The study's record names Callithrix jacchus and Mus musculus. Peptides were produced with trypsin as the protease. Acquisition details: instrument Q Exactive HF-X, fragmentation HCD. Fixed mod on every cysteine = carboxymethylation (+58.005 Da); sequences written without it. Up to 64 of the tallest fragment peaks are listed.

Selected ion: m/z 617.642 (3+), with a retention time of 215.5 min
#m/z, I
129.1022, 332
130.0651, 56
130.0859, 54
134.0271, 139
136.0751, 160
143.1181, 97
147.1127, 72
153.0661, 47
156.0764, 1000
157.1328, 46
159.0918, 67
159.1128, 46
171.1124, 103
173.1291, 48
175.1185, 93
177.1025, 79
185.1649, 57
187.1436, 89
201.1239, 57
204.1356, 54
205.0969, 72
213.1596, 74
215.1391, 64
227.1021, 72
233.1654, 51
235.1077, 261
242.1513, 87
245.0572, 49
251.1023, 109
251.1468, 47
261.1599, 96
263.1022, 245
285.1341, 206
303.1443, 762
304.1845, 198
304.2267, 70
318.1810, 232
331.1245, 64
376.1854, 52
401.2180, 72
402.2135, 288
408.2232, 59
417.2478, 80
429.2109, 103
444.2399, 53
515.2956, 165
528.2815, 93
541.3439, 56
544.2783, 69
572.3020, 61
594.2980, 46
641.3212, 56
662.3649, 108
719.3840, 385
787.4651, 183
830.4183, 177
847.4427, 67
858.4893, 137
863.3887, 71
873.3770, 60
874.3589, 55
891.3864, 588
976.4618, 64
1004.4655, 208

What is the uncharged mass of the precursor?
Using (m/z − 1.00728) × 3, the mass is 1849.904 Da.

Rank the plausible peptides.
#1 KLSDQCTGLQGFLVFH (99%)

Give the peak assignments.
int. GL-CO at 143.1181, y1 at 156.0764, int. GL at 171.1124, int. LS-CO at 173.1291, int. GF-CO at 177.1025, int. LV-CO at 185.1649, int. LS at 201.1239, int. GF at 205.0969, int. LV at 213.1596, int. FL-CO at 233.1654, int. LQ at 242.1513, int. FL at 261.1599, y2-H2O at 285.1341, y2 at 303.1443, int. GFL at 318.1810, int. SDQ at 331.1245, y3 at 402.2135, int. GFLV at 417.2478, b4 at 444.2399, y4 at 515.2956, b5 at 572.3020, y5 at 662.3649, y6 at 719.3840, y7-NH3 at 830.4183, y7 at 847.4427, a8 at 863.3887, b8-H2O at 873.3770, b8-NH3 at 874.3589, b8 at 891.3864, b9 at 1004.4655

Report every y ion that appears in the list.
y1, y2, y3, y4, y5, y6 and y7.

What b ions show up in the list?
b4, b5, b8 and b9.